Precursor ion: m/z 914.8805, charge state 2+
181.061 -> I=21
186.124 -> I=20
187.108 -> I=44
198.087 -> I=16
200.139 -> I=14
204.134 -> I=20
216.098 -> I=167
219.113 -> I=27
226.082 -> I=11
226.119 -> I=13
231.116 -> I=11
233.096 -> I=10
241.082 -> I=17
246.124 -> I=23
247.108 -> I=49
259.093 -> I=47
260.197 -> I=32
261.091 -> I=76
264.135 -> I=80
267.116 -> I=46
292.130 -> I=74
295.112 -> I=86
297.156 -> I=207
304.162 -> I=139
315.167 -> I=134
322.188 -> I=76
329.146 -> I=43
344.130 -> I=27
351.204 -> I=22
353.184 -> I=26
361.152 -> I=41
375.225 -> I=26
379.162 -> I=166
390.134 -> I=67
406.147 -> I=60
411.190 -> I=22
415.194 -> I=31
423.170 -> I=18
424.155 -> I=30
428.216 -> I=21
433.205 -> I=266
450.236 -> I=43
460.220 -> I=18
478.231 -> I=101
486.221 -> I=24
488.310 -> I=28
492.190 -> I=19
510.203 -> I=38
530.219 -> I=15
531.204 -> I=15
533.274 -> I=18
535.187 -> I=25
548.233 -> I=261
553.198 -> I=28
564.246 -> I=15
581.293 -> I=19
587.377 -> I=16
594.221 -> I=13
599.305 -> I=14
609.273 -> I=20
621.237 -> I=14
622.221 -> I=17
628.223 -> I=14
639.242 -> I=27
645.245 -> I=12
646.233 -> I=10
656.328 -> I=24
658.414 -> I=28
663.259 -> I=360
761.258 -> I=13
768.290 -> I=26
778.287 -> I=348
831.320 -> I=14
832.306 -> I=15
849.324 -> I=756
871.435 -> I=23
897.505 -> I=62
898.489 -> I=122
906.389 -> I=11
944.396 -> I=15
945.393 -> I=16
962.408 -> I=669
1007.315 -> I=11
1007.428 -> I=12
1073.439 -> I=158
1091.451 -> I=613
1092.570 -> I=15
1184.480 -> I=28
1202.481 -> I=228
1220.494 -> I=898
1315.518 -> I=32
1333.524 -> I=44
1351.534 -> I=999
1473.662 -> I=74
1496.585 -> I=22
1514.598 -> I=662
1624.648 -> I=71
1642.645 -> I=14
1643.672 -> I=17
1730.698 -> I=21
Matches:
#1 VSQYMEELADDDEER - 0.99
Error: -0.2 ppm
Matched intensity: 87%
Protein match: Large ribosomal subunit protein uL18 (RPL5, P26321)
Location: 204-218
Species: Saccharomyces cerevisiae
Observed mass: 1827.746 Da
Peptide ends: one end was not made by the enzyme
Interpreted peaks:
- b2, 187.108
- int SQ-H2O, 198.087
- int SQ, 216.098
- int ME-CO, 233.096
- int EE-H2O, 241.082
- int EE, 259.093
- int ME, 261.091
- int QY-CO, 264.135
- int YM-CO, 267.116
- int QY, 292.130
- int YM, 295.112
- b3-H2O, 297.156
- y2, 304.162
- b3, 315.167
- int SQY-H2O, 361.152
- int SQY, 379.162
- int MEE, 390.134
- int YME-H2O, 406.147
- y3-H2O, 415.194
- int QYM, 423.170
- int YME, 424.155
- y3, 433.205
- a4, 450.236
- b4-H2O, 460.220
- b4, 478.231
- int SQYM, 510.203
- y4-H2O, 530.219
- y4-NH3, 531.204
- y4, 548.233
- int YMEE, 553.198
- b5, 609.273
- y5-H2O, 645.245
- y5-NH3, 646.233
- y5, 663.259
- y6-NH3, 761.258
- y6, 778.287
- y7-H2O, 831.320
- y7, 849.324
- y8-H2O, 944.396
- y8-H2O+i, 945.393
- y8, 962.408
- y9-H2O, 1073.439
- y9, 1091.451
- y10-H2O, 1202.481
- y10, 1220.494
- y11-H2O, 1333.524
- y11, 1351.534
- y12-H2O, 1496.585
- y12, 1514.598
- y13-H2O, 1624.648
- y13, 1642.645

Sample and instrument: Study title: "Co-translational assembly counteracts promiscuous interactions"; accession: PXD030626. Sample: Saccharomyces cerevisiae. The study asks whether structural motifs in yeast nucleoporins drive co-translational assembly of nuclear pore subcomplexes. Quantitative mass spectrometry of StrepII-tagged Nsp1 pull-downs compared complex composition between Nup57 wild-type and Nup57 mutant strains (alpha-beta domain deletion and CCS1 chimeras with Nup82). Sample details: material: affinity pull-down eluate. Proteins were cut into peptides with trypsin. The mass spectrometer used for acquisition was Orbitrap Fusion Lumos. Charge deconvolution was applied to those fragments whose charge was readable.